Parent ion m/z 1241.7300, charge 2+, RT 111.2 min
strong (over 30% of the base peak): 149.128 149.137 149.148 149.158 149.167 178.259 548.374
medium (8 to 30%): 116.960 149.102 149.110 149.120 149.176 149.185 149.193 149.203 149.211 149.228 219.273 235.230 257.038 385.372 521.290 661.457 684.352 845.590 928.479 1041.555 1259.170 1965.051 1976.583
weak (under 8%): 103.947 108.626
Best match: [+304.2071]-ESYPFLPTVIDGVVLPK[+304.2071] (confidence 90%)
Precursor mass error: +3.0 ppm
Share of listed intensity explained: 20%
Protein match: Carboxylesterase 1D (Ces1d, Q8VCT4)
Location: 313-329
Stretches of unproven order: E1-S2, P4-F5, P7-V14, P16-K17
Explained peaks: 521.29 -> b2, 548.37 -> y2, 661.46 -> y3, 684.35 -> b3, 928.48 -> b5, 1041.56 -> b6

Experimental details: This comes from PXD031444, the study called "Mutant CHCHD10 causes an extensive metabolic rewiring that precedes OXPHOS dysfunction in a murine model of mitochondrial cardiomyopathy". The specimen is from Mus musculus. Conditions of this sample: material: heart. The proteins had been digested by trypsin. The instrument in this experiment was Orbitrap Fusion Lumos; ions were fragmented by HCD.